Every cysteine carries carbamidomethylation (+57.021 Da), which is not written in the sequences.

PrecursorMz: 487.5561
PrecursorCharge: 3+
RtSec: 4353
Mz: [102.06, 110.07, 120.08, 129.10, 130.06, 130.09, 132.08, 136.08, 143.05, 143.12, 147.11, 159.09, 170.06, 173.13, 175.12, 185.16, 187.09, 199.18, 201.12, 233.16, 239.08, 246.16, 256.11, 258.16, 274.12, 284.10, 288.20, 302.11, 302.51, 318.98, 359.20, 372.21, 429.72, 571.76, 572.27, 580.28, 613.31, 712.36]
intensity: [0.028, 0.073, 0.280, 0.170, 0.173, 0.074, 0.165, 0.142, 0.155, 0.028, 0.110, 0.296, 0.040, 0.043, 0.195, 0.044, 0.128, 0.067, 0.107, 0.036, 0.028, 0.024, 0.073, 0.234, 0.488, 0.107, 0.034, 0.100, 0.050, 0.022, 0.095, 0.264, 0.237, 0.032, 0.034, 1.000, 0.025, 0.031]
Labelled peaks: 175.12 y1 +R; 359.20 y3 +PS; 258.16 y4^2 +R; 372.21 y6^2 +LD; 429.72 y7^2 +D; 580.28 y9^2 +WD; 302.11 b2 +DW; 613.31 y5-NH3; 571.76 y9-NH3^2; 284.10 b2-H2O; 274.12 a2; 159.09 W immonium; 572.27 y9-NH3^2 13C
Peptide candidates:
* DWWDDLDRPSR (prob. 0.99)
Modifications: none; Theoretical neutral mass: 1459.6480 Da; Precursor error: -1.1 ppm; Cleavages seen: 6 of 10; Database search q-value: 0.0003; Neutral mass: 1459.646 Da; Residues whose order the peaks leave open: D1-W2, W3-D4, L6-D7, P9-S10

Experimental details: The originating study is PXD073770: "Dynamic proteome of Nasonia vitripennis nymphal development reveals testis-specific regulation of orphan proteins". The sample analysed here came from Nasonia vitripennis. Proteolytic enzyme: trypsin. Measured on Q Exactive HF.